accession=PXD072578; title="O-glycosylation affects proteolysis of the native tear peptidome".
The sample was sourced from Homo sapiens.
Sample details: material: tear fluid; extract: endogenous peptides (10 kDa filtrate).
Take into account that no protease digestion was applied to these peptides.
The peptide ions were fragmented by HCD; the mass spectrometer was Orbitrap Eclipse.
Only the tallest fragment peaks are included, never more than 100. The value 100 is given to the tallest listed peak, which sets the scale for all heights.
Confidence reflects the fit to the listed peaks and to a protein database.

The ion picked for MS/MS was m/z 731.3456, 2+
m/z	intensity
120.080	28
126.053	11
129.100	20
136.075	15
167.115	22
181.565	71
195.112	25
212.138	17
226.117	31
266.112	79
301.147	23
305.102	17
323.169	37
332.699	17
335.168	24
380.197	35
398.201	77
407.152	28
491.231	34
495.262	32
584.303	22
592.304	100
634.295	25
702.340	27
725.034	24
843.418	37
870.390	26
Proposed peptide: (-17.03)-QGPPQQGGHPPPPQG
Assignment confidence: firm, 99%
PTMs: cyclisation to pyroglutamate on the N-terminus
Error: -2.1 ppm
Backbone bonds with an ion: 7 of 14
Protein: Salivary acidic proline-rich phosphoprotein 1/2 (PRH1, P02810)
Taxon: Homo sapiens
Precursor neutral mass: 1460.677 Da
Order not shown by the fragments: Q1-P3, P4-Q5, G7-H9, P13-G15
Identified fragments: 592.304 is y(6) | 266.112 is b(3) | 398.201 is y(4) | 843.418 is y(9) | 323.169 is internal PPQ | 491.231 is b(5) | 495.262 is y(5) | 226.117 is internal PQ | 870.390 is b(9) | 195.112 is internal PP | 301.147 is y(3)